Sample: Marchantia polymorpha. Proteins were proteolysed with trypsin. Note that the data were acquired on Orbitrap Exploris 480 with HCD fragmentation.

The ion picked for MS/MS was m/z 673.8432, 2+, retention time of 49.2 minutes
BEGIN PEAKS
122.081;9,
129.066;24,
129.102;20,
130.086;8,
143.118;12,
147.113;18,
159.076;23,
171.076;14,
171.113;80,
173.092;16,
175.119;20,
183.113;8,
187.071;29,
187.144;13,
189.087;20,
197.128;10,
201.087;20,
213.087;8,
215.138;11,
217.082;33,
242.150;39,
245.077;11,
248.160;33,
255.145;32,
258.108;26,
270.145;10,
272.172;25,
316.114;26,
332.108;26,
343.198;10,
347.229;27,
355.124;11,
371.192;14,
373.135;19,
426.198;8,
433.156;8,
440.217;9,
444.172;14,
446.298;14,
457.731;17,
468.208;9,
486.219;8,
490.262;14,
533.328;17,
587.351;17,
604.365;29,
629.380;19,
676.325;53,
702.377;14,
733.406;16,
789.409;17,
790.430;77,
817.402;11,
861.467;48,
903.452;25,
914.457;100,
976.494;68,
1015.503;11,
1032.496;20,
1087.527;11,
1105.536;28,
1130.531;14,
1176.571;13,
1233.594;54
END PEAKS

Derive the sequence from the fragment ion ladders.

The precursor's neutral mass is 1345.672 Da, given m/z 673.8432 and charge 2+.

y series | from C-terminus | start H2O + H+ (19.018):
y1 147.113: +128.095 = K
y2 248.160: +101.047 = T
y3 347.229: +99.069 = V
y4 446.298: +99.069 = V
y5 533.328: +87.030 = S
y6 604.365: +71.037 = A
y7 733.406: +129.041 = E
y8 790.430: +57.024 = G
y9 861.467: +71.037 = A
y10 976.494: +115.027 = D
y11 1105.536: +129.042 = E
y12 1176.571: +71.035 = A
y13 1233.594: +57.023 = G
From the last y ion up to MH+: 113.09 = L/I

The b-ion series, read from the N-terminus, with a start of 1.007 (one proton):
b2 171.113: +170.106 = a mass that would fit A + V, or G + L/I
b3 242.150: +71.037 = A
b4 371.192: +129.042 = E
b5 486.219: +115.027 = D

Matched to IGAEDAGEASVVTK, 1345.673 Da calc. The masses do not tell L from I, so that choice is not read from the ladders.

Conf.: 99%
Annotated peaks: 129.066 internal-GA | 129.102 y1-H2O | 130.086 y1-NH3 | 143.118 a2 | 147.113 y1 | 159.076 internal-AS | 171.113 b2 | 173.092 internal-AE-CO | 187.071 internal-DA | 201.087 internal-AE | 217.082 internal-ED-CO | 242.150 b3 | 245.077 internal-ED | 248.160 y2 | 258.108 internal-GAE | 316.114 internal-AED | 343.198 a4 | 347.229 y3 | 371.192 b4 | 373.135 internal-GAED | 446.298 y4 | 468.208 b5-H2O | 486.219 b5 | 533.328 y5 | 604.365 y6 | 733.406 y7 | 790.430 y8 | 861.467 y9 | 976.494 y10 | 1087.527 y11-H2O | 1105.536 y11 | 1176.571 y12 | 1233.594 y13